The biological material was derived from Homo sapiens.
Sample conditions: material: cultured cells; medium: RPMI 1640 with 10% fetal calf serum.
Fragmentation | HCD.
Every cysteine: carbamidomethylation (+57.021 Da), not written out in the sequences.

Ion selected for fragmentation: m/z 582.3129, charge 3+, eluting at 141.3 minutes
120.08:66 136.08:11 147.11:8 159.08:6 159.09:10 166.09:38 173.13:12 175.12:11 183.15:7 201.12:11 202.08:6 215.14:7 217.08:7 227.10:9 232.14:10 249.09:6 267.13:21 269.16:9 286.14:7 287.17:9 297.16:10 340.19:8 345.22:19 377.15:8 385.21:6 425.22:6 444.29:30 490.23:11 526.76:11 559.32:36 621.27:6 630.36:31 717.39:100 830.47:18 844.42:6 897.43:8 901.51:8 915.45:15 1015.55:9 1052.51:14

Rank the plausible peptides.
GGSIQTSVNALSADVLGR
Certainty: near certain, 99%

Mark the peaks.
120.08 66 n/a
136.08 11 n/a
147.11 8 n/a
159.08 6 SA internal
159.09 10 n/a
166.09 38 n/a
173.13 12 SI-CO internal
175.12 11 y1+
183.15 7 n/a
201.12 11 SI internal
202.08 6 b3+
215.14 7 n/a
217.08 7 n/a
227.10 9 n/a
232.14 10 y2+
249.09 6 n/a
267.13 21 n/a
269.16 9 n/a
286.14 7 ADV internal
287.17 9 n/a
297.16 10 b4-H2O+
340.19 8 n/a
345.22 19 y3+
377.15 8 n/a
385.21 6 DVLG internal
425.22 6 b5-H2O+
444.29 30 y4+
490.23 11 n/a
526.76 11 n/a
559.32 36 y5+
621.27 6 n/a
630.36 31 y6+
717.39 100 y7+
830.47 18 y8+
844.42 6 b9+
897.43 8 n/a
901.51 8 y9+
915.45 15 b10+
1015.55 9 y10+
1052.51 14 n/a

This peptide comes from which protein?
T-complex protein 1 subunit eta (CCT7, Q99832), residues 327 to 344.

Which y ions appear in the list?
y1, y2, y3, y4, y5, y6, y7, y8, y9 and y10.